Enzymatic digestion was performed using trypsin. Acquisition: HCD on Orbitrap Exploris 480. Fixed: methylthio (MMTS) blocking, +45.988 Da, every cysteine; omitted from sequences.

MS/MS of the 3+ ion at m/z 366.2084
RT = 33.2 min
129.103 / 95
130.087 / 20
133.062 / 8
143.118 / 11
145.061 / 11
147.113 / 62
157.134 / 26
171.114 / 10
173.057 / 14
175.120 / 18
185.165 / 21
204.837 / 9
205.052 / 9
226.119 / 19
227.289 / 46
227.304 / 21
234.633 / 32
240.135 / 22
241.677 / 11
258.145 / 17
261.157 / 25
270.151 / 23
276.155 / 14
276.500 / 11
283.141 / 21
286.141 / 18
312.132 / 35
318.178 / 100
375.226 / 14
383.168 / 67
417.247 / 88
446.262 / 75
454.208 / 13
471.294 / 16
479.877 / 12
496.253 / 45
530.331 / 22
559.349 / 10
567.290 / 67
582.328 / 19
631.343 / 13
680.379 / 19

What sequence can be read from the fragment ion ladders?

Since the precursor at m/z 366.2084 has charge 3+, its neutral mass is 1095.603 Da.

y series, read from the C-terminus, starting from water plus a proton (19.018):
y1 147.113: +128.095 = K
y2 261.157: +114.044 = N
y3 318.178: +57.021 = G
y4 417.247: +99.069 = V
y5 530.331: +113.084 = L/I
From the end of the y ladder to the whole peptide (MH+): 566.28 = residues not identified by this step

From the N-terminus, the b series, with one proton (1.007) as its origin:
b 312.132: +311.125 = residues not identified by this step
b 383.168: +71.036 = A
b 496.253: +113.085 = L/I
b 567.290: +71.037 = A
b 680.379: +113.089 = L/I

These steps get as far as [311.125]ALALVGNK, leaving the gaps open. Leu and Ile weigh the same, so both are written L.

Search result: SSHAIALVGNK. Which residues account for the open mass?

311.125: SSH, 311.123 by calculation
Total: 1095.604 Da calculated, 1095.603 Da from the precursor.

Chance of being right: 99%
Fragment ions:
- 147.113: y1
- 261.157: y2
- 318.178: y3
- 417.247: y4
- 530.331: y5
- 312.132: b3
- 383.168: b4
- 496.253: b5
- 567.290: b6
- 680.379: b7
- 129.103: y1-H2O
- 130.087: y1-NH3